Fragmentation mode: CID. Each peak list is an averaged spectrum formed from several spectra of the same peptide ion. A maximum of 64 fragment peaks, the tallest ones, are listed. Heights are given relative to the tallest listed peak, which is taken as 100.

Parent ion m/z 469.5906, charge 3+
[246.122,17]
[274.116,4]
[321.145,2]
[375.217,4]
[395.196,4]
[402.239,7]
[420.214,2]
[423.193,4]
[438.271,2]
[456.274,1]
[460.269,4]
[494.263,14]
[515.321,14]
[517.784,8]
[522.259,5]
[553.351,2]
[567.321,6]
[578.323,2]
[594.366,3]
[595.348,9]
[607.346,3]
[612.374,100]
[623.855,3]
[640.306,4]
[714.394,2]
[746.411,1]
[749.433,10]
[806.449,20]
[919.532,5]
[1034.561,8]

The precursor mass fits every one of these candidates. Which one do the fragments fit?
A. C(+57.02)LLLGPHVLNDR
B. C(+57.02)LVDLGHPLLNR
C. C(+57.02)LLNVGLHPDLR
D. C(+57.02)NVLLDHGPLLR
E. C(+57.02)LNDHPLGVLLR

B, C(+57.02)LVDLGHPLLNR. How many b and y ions does each candidate match? 3 for A, 13 for B, 3 for C, 1 for D and 3 for E.

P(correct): 99%
Assigned peaks: 246.122: a2, 274.116: b2, 375.217: y6^2, 402.239: y3, 423.193: internal-DLGH, 460.269: y8^2, 515.321: y4, 517.784: y9^2, 567.321: y10^2, 595.348: y5-NH3, 612.374: y5, 623.855: y11^2, 640.306: b6-H2O, 749.433: y6, 806.449: y7, 919.532: y8, 1034.561: y9